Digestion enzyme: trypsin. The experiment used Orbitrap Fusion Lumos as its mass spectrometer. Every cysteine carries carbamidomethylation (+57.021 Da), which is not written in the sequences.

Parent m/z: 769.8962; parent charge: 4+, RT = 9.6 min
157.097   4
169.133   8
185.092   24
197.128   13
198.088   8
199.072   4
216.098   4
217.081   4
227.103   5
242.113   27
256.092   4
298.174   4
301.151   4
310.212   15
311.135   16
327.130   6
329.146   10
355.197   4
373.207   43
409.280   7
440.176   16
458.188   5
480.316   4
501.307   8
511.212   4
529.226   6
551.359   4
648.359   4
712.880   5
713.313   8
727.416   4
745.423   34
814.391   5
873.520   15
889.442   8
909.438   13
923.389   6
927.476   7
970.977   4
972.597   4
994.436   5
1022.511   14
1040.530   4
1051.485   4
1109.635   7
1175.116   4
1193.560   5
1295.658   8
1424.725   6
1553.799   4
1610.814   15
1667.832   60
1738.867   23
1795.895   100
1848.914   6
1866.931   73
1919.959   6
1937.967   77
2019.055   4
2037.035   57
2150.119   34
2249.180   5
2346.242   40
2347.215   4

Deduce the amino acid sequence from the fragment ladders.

The uncharged mass of the precursor at m/z 769.8962 (4+) is 3075.556 Da.

The y ions, taken from the C-terminus, build up from water plus a proton (19.018):
y(n) 373.207: +354.189 = an unread stretch
y(n) 501.307: +128.100 = K
y(n) 745.423: +244.116 = a gap that fits F + P, or L/I + M (order open)
y(n) 873.520: +128.097 = K
y(n) 972.597: +99.077 = V
y(n) 1553.799: +581.202 = an unread stretch
y(n) 1610.814: +57.015 = G
y(n) 1667.832: +57.018 = G
y(n) 1738.867: +71.035 = A
y(n) 1795.895: +57.028 = G
y(n) 1866.931: +71.036 = A
y(n) 1937.967: +71.036 = A
y(n) 2037.035: +99.068 = V
y(n) 2150.119: +113.084 = L/I
y(n) 2249.180: +99.061 = V
y(n) 2346.242: +97.062 = P
What remains between the final y ion and the whole peptide (MH+)? 730.32 = an unread stretch

b-ion ladder, read starting at the N-terminus, from a single proton (1.007):
b2 185.092: +184.085 = a gap that fits P + S (order open)
b3 242.113: +57.021 = G
b4 329.146: +87.033 = S
b5 458.188: +129.042 = E
b6 529.226: +71.038 = A
b(n) 1040.530: +511.304 = an unread stretch

Given the precursor mass, the b ion at 529.226 and the y ion at 2346.242 break bonds that are 202.10 apart: a mass that would fit T + T

Sequence with mass gaps: <184.085>GSEA<202.10>PVLVAAGAGG<581.202>VK<244.116>K<354.189>. Each L may be isoleucine.

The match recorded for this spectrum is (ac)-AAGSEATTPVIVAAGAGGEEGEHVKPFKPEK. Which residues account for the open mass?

184.085 = (ac)-AA (calculated 184.085)
202.10 = TT (calculated 202.095)
581.202 = EEGEH (calculated 581.208)
244.116 = PF (calculated 244.121)
354.189 = PEK (calculated 354.190)
The peptide's calculated mass is 3075.551 Da.

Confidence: 99%
Peak identities: 373.21 is y3, 501.31 is y4, 745.42 is y6, 873.52 is y7, 972.60 is y8, 1109.64 is y9, 712.88 is y12++, 1553.80 is y13, 1610.81 is y14, 1667.83 is y15, 1738.87 is y16, 1795.90 is y17, 1866.93 is y18, 1937.97 is y19, 2037.04 is y20, 2150.12 is y21, 2249.18 is y22, 2346.24 is y23, 185.09 is b2, 242.11 is b3, 329.15 is b4, 458.19 is b5, 529.23 is b6, 1040.53 is b11, 355.20 is y3-H2O, 727.42 is y6-H2O, 889.44 is y17-H2O++, 1848.91 is y18-H2O, 1919.96 is y19-H2O, 311.14 is b4-H2O, 440.18 is b5-H2O, 511.21 is b6-H2O, 713.31 is b8-H2O, 909.44 is b10-H2O, 1022.51 is b11-H2O, 157.10 is a2, 301.15 is a4, 169.13 is internal PV-CO, 197.13 is internal PV, 198.09 is internal AGS-H2O, 199.07 is internal SE-H2O, 216.10 is internal AGS, 217.08 is internal SE, 227.10 is internal PE, 298.17 is internal TPV, 310.21 is internal PVI, 409.28 is internal PVIV, 480.32 is internal PVIVA, 551.36 is internal PVIVAA